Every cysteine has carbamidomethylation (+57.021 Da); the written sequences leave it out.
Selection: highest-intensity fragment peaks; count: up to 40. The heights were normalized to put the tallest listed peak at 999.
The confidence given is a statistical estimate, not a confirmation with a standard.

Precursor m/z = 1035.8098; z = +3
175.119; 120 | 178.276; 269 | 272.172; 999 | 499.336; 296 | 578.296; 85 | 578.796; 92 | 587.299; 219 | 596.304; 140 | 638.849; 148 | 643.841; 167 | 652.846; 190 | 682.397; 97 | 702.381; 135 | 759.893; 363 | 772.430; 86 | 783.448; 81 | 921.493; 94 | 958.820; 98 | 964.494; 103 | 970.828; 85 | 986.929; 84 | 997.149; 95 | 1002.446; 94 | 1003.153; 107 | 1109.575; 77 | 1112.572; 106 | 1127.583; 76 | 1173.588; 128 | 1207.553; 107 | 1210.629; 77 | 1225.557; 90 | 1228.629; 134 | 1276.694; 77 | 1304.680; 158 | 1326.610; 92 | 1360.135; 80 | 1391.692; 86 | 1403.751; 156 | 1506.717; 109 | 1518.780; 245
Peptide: none found
Precursor neutral mass: 3104.408 Da

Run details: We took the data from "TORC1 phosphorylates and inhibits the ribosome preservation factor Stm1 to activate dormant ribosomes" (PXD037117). The study covers Saccharomyces cerevisiae and Homo sapiens. Experimental condition: extract: phosphopeptides (Fe(III)-IMAC enrichment). These spectra were measured on Orbitrap Fusion Lumos.